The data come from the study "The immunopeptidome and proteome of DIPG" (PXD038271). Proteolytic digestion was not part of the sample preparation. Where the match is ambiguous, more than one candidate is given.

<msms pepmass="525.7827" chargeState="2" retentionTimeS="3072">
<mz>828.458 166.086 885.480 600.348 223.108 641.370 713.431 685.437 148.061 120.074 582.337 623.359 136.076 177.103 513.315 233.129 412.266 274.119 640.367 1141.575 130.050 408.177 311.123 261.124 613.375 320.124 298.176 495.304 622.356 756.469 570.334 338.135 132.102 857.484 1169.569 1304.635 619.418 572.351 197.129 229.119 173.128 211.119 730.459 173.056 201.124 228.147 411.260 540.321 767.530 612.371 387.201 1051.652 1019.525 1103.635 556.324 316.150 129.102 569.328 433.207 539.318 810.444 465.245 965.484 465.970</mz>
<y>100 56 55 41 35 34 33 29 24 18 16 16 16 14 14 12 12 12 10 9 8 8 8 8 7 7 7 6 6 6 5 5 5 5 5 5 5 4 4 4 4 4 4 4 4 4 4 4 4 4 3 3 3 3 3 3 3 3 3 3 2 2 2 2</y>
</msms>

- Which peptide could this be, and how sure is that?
  1. ARIATSLDGF (prob. 99%)

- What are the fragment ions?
  y1+ 166.086 | y2+ 223.108 | y3+ 338.135 | b2+ 228.147 | b4+ 412.266 | b5+ 513.315 | b6+ 600.348 | b7+ 713.431 | b8+ 828.458 | b9+ 885.480 | y3-H2O+ 320.124 | y4-H2O+ 433.207 | b2-NH3+ 211.119 | b5-H2O+ 495.304 | b6-H2O+ 582.337 | b8-H2O+ 810.444 | a6+ 572.351 | a7+ 685.437 | a9+ 857.484 | internal DG 173.056 | internal SL-CO 173.128 | internal SL 201.124 | internal LD 229.119 | internal SLD 316.150

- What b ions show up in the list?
  b2, b4, b5, b6, b7, b8 and b9.

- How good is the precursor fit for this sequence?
  Theoretical m/z = 525.7826, thus error = +0.3 ppm.